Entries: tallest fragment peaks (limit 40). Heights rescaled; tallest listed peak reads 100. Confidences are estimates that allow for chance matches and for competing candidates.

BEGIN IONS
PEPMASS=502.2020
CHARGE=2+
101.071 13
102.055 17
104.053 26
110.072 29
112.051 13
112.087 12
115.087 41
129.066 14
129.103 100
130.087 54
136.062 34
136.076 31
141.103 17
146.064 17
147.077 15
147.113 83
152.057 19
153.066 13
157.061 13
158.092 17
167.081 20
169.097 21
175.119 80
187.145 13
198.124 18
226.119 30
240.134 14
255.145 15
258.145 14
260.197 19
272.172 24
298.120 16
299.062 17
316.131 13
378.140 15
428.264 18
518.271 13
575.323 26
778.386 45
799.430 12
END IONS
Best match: M[Oxidation]S[Phospho]NPSMIK, probability 0.90
Mass error: -2.1 ppm | Matched intensity: 33% | Cleavages seen: 3 of 7 | Source protein: Probable pyridoxal 5'-phosphate synthase subunit pdx-1 (pdx-1, Q9C1K6) | Position in protein: 67-74 | Taxon: Neurospora crassa
Fragment annotation: 129.103 [y1-18]; 147.113 [y1]; 130.087 [y1-17]; 575.323 [y5]; 104.053 [immonium M]; 260.197 [y2]; 298.120 [int PSM-18]; 316.131 [int PSM]

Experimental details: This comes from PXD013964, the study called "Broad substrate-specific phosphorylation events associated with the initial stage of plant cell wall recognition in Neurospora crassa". The analysed material came from Neurospora crassa. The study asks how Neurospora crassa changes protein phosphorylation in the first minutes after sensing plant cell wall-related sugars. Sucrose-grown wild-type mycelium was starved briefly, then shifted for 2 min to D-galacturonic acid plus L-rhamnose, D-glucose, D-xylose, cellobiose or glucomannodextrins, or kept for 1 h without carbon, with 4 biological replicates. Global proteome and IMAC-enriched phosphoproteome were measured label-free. The sample: strain: FGSC 2489; genotype: wild type; medium: Vogel's salts, pre-grown on 2% sucrose; treatment: glucomannodextrins; dose: 2 mM; time: 2 minute; extract: IMAC phosphopeptide enrichment. Protease for the digest: trypsin. Instrument: Q Exactive.